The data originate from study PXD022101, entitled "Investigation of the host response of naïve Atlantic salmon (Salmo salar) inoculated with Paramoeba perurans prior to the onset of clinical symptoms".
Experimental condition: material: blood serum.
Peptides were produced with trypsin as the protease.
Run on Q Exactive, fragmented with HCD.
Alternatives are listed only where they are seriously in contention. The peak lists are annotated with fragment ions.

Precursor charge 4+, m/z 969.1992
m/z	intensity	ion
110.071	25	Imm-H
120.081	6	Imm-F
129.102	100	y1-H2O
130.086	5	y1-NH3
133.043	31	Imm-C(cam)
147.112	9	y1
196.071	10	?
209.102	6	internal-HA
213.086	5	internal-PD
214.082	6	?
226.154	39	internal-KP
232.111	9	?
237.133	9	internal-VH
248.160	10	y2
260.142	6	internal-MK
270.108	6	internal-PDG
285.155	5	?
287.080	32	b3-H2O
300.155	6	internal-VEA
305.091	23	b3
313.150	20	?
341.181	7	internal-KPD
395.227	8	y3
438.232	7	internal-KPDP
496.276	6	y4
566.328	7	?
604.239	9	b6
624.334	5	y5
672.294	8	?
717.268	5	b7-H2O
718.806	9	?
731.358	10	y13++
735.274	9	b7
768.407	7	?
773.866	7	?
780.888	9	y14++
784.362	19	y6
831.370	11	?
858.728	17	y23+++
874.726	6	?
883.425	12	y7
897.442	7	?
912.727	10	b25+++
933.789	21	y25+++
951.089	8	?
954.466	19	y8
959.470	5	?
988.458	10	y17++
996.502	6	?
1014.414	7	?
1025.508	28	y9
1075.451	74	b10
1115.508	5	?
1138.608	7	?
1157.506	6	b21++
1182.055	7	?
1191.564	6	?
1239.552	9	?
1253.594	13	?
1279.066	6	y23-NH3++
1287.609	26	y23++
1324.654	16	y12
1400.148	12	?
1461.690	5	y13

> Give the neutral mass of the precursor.
3872.768 Da, calculated as (m/z − 1.00728) × 4.

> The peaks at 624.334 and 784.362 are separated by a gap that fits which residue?
The step is 160.028; cysteine (C) with carbamidomethylation has residue mass 160.031 and matches it.

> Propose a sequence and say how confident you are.
GSC[Carbamidomethyl]VEAMKPDPKPDGLSEHYDVHADIAAVC[Carbamidomethyl]QTFTK, 0.99

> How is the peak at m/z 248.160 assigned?
m/z 248.160 = y2; the last 2 residues (TK), charge 1+.

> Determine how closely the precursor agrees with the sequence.
The calculated value is m/z 969.2025, and the resulting error is -3.4 ppm.